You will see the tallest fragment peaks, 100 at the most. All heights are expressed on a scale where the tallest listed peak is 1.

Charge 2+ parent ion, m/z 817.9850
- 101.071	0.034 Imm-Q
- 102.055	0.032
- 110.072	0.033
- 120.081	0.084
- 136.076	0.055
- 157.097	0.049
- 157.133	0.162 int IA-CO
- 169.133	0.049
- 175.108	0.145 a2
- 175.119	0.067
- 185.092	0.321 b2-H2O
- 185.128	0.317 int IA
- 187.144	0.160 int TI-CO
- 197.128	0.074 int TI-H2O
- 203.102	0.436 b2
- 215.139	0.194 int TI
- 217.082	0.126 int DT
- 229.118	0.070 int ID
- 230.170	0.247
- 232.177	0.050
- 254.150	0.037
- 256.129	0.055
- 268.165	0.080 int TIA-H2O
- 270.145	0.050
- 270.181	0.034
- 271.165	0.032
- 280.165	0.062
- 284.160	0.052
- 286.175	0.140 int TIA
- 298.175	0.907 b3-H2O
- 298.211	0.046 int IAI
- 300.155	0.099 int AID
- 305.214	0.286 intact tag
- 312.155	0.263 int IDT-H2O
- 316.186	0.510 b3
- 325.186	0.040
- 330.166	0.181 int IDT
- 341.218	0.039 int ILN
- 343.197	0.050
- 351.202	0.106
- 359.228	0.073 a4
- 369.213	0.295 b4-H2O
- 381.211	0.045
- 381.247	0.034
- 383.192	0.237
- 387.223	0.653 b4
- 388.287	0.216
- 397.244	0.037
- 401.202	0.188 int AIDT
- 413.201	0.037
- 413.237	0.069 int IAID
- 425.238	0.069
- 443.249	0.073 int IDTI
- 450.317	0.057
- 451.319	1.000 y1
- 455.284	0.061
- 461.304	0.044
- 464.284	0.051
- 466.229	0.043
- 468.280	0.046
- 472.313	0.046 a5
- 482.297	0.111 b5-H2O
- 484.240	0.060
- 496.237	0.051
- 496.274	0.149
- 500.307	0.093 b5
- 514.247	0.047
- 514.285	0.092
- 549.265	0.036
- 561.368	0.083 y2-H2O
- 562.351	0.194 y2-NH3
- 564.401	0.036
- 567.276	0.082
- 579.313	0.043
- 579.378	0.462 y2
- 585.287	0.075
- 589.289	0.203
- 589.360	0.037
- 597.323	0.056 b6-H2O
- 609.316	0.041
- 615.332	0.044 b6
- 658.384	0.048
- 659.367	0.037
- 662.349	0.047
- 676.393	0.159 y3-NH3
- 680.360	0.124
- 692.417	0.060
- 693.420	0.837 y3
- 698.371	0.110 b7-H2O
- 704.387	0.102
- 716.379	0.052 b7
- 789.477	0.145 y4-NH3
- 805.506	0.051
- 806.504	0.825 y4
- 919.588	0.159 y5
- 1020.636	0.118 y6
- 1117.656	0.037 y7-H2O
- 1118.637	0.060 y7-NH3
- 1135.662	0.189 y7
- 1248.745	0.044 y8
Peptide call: TTIAIDTILNQK(+304.21)
Certainty: firm
Also possible: none close
Mods: a TMTpro tag on K12
Calculated mass: 1633.9575 Da
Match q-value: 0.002
Neutral mass: 1633.955 Da
Stretches of unproven order: none

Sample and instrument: Species: Arabidopsis thaliana. The sample: material: seedlings; medium: MS solid medium. The proteins were cleaved with trypsin. Run on Q Exactive HF, fragmented with HCD.